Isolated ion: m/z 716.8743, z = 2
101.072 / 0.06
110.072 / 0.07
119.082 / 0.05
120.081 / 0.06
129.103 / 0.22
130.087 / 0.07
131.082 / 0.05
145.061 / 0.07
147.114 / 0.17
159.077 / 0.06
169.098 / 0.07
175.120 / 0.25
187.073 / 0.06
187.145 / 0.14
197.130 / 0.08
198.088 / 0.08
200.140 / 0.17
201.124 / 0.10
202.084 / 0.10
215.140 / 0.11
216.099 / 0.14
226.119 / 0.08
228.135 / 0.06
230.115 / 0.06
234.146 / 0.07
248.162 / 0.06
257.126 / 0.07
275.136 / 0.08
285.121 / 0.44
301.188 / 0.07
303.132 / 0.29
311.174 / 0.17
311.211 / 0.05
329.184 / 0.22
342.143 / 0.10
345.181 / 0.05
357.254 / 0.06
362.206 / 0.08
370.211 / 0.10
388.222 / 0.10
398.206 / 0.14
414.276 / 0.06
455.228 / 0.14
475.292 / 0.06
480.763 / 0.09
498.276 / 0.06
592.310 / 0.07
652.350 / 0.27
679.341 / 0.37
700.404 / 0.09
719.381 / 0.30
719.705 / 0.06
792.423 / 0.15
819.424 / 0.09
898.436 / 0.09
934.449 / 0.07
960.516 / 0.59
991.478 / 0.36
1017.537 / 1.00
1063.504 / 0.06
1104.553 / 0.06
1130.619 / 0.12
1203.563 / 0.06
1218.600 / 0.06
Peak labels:
y1: 175.120
y6: 592.310
y7: 679.341
y8: 792.423
y10: 960.516
y10(2+): 480.763
y11: 1017.537
y12: 1130.619
b2: 145.061
b3: 202.084
b4: 303.132
b4-H2O: 285.121
b5-H2O: 398.206
b6-H2O: 455.228
a4: 275.136
GT-CO internal: 131.082
GT internal: 159.077
PA internal: 169.098
TI-CO internal: 187.145
TI-H2O internal: 197.130
GGT-H2O internal: 198.088
IS internal: 201.124
TI internal: 215.140
GGT internal: 216.099
GPA internal: 226.119
TGA internal: 230.115
GGTI internal: 329.184
Leading candidate: SGGTIGPAISTSTGAR (confidence 0.99)
PTMs: none
Calculated mass: 1431.7318 Da
Error: +1.6 ppm
Bonds covered: 9 of 15
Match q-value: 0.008
Protein: Metalloaminopeptidase (LAP41, A0A1D8PJE0)
Organism: Candida albicans
Order not shown by the fragments: S1-G2, P7-A8, T11-A15

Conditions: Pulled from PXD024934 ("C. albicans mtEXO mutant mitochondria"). Organism of origin: Candida albicans. Experimental condition: material: isolated mitochondria; extract: FASP trypsin digest. Proteins were subjected to digestion with trypsin. Instrument: LTQ Orbitrap Elite (fragmentation by HCD).